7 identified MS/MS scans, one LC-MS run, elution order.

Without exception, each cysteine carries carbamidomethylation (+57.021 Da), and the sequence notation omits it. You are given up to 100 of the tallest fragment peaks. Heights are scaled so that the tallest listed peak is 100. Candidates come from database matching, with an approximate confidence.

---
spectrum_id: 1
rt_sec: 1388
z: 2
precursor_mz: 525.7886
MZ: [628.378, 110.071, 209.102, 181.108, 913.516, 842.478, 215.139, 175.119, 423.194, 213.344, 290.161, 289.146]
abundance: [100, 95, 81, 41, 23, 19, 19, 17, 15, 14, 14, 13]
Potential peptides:
- HAVDPSVVAR (90%)
Precursor error: +0.8 ppm; Explained intensity: 90%; Cleavages seen: 4 of 9; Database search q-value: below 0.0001; Observed mass: 1049.563 Da; Residues the ladder does not order: V3-D4, P5-A9
Labelled peaks:
- 110.071: imm. H
- 175.119: y(1)
- 181.108: a(2)
- 209.102: b(2)
- 290.161: b(3)-H2O
- 423.194: b(4)
- 628.378: y(6)
- 842.478: y(8)
- 913.516: y(9)

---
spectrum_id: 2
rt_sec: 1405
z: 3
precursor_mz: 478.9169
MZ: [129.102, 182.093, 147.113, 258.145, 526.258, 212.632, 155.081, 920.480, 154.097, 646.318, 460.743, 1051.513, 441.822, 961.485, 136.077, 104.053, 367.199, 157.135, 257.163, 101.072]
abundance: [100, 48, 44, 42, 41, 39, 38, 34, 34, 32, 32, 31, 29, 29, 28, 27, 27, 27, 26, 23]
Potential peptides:
- QAALMSSSRVEQK (90%)
Precursor error: -0.6 ppm; Explained intensity: 65%; Cleavages seen: 3 of 12; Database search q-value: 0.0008; Observed mass: 1433.729 Da; Residues the ladder does not order: Q1-L4, S6-Q12
Labelled peaks:
- 101.072: a(1)
- 104.053: imm. M
- 129.102: y(1)-H2O
- 147.113: y(1)
- 182.093: b(2)-H2O
- 257.163: y(2)-H2O
- 258.145: y(2)-NH3
- 367.199: b(4)-NH3
- 460.743: y(8)++
- 526.258: y(9)++
- 920.480: y(8)
- 1051.513: y(9)

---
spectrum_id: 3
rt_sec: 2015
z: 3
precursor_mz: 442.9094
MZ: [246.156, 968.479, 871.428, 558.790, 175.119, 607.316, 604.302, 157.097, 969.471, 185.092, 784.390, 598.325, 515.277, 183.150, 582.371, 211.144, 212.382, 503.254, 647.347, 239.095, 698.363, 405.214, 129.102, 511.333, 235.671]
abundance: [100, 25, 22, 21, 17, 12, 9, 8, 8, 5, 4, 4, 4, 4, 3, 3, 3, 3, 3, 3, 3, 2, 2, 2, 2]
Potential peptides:
- LPSGEIRNVDAR (90%)
Precursor error: +0.9 ppm; Explained intensity: 65%; Cleavages seen: 5 of 11; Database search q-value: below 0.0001; Observed mass: 1325.706 Da; Residues the ladder does not order: G4-D10
Labelled peaks:
- 157.097: int PS-CO
- 175.119: y(1)
- 183.150: a(2)
- 185.092: int PS
- 211.144: b(2)
- 246.156: y(2)
- 405.214: y(11)+++
- 515.277: y(9)++
- 558.790: y(10)++
- 607.316: y(11)++

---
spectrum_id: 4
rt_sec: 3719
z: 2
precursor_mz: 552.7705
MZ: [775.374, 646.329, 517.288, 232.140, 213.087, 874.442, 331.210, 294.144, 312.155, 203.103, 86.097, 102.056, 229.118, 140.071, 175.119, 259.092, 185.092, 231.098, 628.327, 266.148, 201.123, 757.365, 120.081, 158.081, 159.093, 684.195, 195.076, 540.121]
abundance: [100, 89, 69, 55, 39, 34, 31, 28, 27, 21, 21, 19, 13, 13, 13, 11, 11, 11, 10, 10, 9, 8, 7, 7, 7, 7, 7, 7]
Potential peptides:
- ETVEEWVGR (99%)
Precursor error: +1.5 ppm; Explained intensity: 81%; Cleavages seen: 7 of 8; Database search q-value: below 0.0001; Observed mass: 1103.526 Da; Residues the ladder does not order: E1-T2
Labelled peaks:
- 102.056: a(1)
- 159.093: imm. W
- 175.119: y(1)
- 201.123: int TV
- 203.103: a(2)
- 213.087: b(2)-H2O
- 229.118: int VE
- 231.098: b(2)
- 232.140: y(2)
- 259.092: int EE
- 312.155: b(3)-H2O
- 331.210: y(3)
- 517.288: y(4)
- 646.329: y(5)
- 757.365: y(6)-H2O
- 775.374: y(6)
- 874.442: y(7)

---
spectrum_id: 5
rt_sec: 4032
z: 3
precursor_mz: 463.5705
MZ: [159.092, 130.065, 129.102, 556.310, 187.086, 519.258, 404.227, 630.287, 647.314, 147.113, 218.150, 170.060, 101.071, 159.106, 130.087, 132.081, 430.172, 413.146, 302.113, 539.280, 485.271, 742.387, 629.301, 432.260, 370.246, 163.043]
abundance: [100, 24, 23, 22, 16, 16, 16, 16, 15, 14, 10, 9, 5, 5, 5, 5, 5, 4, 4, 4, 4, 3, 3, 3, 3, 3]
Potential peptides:
- KQLDAWQDWAK (99%)
Precursor error: +0.9 ppm; Explained intensity: 79%; Cleavages seen: 8 of 10; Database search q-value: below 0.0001; Observed mass: 1387.690 Da; Residues the ladder does not order: K1-L3
Labelled peaks:
- 101.071: imm. Q
- 129.102: y(1)-H2O
- 130.087: y(1)-NH3
- 147.113: y(1)
- 159.092: imm. W
- 218.150: y(2)
- 302.113: int DW
- 370.246: b(3)
- 404.227: y(3)
- 430.172: int WQD
- 485.271: b(4)
- 519.258: y(4)
- 539.280: b(5)-NH3
- 556.310: b(5)
- 629.301: y(5)-H2O
- 630.287: y(5)-NH3
- 647.314: y(5)
- 742.387: b(6)

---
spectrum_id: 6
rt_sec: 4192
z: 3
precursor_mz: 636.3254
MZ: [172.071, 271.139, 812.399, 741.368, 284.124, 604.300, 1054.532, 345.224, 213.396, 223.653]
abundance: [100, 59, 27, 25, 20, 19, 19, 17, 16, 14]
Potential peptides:
- GNVVTPADVLEAHGSDAVR (90%)
Precursor error: -0.0 ppm; Explained intensity: 90%; Cleavages seen: 7 of 18; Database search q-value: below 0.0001; Observed mass: 1905.954 Da; Residues the ladder does not order: G1-N2, V4-V9, L10-E11, G14-D16, A17-R19
Labelled peaks:
- 172.071: b(2)
- 271.139: b(3)
- 284.124: int PAD
- 345.224: y(3)
- 604.300: y(6)
- 741.368: y(7)
- 812.399: y(8)
- 1054.532: y(10)

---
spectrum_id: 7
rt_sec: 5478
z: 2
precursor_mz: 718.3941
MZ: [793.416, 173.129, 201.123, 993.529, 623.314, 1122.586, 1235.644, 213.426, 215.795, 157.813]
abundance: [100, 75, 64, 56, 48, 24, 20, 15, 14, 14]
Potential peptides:
- TVLESLGLPTSYR (90%)
Precursor error: +1.3 ppm; Explained intensity: 90%; Cleavages seen: 5 of 12; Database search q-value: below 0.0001; Observed mass: 1434.774 Da; Residues the ladder does not order: T1-V2, S5-L6, G7-L8, P9-R13
Labelled peaks:
- 173.129: a(2)
- 201.123: b(2)
- 623.314: y(5)
- 793.416: y(7)
- 993.529: y(9)
- 1122.586: y(10)
- 1235.644: y(11)

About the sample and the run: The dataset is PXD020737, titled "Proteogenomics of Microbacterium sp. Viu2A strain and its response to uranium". This one is from Microbacterium sp. Experimental condition: strain: Viu2A. Protease: trypsin. Instrument of acquisition: Q Exactive HF.